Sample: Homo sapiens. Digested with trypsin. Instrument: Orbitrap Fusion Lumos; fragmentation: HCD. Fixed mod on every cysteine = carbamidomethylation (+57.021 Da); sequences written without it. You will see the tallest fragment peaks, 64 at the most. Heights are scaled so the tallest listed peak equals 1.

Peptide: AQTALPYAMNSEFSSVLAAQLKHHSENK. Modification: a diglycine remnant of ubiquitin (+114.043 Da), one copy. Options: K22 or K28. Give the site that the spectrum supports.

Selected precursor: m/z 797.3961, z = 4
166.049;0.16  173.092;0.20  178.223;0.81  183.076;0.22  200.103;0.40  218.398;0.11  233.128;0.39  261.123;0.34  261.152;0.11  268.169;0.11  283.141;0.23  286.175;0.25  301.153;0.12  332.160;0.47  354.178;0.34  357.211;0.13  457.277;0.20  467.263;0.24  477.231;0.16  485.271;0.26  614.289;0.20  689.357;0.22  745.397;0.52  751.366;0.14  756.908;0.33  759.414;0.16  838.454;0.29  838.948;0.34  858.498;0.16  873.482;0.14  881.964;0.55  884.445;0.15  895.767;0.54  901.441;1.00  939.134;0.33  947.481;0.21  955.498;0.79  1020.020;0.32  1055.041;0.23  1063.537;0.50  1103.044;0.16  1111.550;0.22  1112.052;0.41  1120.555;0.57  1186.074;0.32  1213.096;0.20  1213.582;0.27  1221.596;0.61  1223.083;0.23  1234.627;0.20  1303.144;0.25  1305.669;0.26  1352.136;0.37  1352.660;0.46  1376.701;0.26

The modification sits at K22, so the peptide is AQTALPYAMNSEFSSVLAAQLK[GG]HHSENK. The signal assigned to y4 at 477.231 and y5 at 614.289 is compatible with K22 and not with K28.

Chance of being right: 0.99
Fragment matches: y2 +NK at 261.15, y4 +SE at 477.23, y5 +H at 614.29, y9 at 1234.63, y10 +A at 1305.67, y11 +A at 1376.70, y14^2 +SVL at 838.45, y15^2 +S at 881.96, y16^2 +F at 955.50, y17^2 +E at 1020.02, y18^2 +S at 1063.54, y19^2 +N at 1120.56, y20^2 +M at 1186.07, y21^2 +A at 1221.60, y22^2 +Y at 1303.14, y23^3 +P at 901.44, y24^3 +L at 939.13, b2 +AQ at 200.10, b3 +T at 301.15, b5 +AL at 485.27, b7 +PY at 745.40, y19-18^2 at 1111.55, y19-17^2 at 1112.05, y21-17^2 at 1213.10, b2-17 at 183.08, b3-18 at 283.14, b4-18 at 354.18, b5-18 at 467.26, a5 at 457.28, int TA at 173.09, int PY-28 at 233.13, int PY at 261.12, int TAL at 286.18, int PYA at 332.16, y14^2 isotope at 838.95